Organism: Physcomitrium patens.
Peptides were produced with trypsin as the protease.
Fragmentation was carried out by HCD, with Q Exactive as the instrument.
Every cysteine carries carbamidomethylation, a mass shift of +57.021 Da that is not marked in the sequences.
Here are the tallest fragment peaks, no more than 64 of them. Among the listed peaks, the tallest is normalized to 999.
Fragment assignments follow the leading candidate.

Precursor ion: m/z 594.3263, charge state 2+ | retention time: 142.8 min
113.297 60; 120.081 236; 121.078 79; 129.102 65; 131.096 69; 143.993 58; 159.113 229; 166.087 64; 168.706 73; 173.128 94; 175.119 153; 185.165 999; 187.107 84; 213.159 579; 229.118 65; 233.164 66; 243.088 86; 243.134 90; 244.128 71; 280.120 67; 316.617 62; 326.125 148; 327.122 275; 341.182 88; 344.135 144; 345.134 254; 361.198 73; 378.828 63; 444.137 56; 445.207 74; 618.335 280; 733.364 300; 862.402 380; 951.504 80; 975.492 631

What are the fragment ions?
* 175.12 = y1
* 185.17 = a2
* 213.16 = b2
* 243.13 = internal LE
* 361.20 = y2
* 618.34 = y5
* 733.36 = y6
* 862.40 = y7
* 975.49 = y8

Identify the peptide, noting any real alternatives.
1. LVLEDGSIWR (firm)

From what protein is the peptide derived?
Carbamoyl phosphate synthase small chain, chloroplastic (LOC112285193, A0A2K1KB00), residues 96 to 105.

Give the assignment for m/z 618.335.
Ion: y5. m/z: 618.335. Corresponds to the last 5 residues (GSIWR), charge 1+.

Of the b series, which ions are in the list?
b2.